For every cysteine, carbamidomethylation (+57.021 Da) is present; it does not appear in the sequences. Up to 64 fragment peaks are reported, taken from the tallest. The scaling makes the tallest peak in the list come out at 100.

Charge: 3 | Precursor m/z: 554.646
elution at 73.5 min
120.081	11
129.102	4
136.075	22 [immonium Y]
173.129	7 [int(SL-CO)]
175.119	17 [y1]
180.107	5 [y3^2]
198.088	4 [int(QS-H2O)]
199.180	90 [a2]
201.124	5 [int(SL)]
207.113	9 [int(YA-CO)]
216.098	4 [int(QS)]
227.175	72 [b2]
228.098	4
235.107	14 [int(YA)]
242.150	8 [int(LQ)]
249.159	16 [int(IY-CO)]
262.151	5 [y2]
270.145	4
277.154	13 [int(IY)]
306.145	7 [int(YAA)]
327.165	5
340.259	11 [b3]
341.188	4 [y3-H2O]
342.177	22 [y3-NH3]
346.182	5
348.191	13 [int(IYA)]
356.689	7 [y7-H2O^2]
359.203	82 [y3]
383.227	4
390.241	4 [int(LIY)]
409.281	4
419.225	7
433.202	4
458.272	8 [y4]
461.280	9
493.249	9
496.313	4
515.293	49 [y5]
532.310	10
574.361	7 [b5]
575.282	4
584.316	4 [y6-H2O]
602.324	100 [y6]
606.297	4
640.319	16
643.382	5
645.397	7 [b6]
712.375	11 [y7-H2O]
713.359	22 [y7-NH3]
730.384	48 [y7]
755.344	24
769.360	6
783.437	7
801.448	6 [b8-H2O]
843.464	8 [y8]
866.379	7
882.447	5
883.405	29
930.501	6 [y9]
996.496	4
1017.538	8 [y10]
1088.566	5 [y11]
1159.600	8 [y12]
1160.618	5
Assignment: LLIYAASSLQSGVPSR - 99%
Formula: C74H124N20O23; Residues whose order the peaks leave open: none
Probable co-eluting peptide: LLQDFFNGR [z=2] - 346.182 is y3, 493.249 is y4, 640.319 is y5, 755.344 is y6, 883.405 is y7, 996.496 is y8

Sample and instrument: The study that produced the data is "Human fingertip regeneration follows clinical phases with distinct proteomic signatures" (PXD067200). Sample organism: Homo sapiens. Sample conditions: material: wound fluid; clinical group: fingertip amputation wound; treatment: silicone finger cap. Protease for the digest: trypsin. The measurements were made on Q Exactive HF.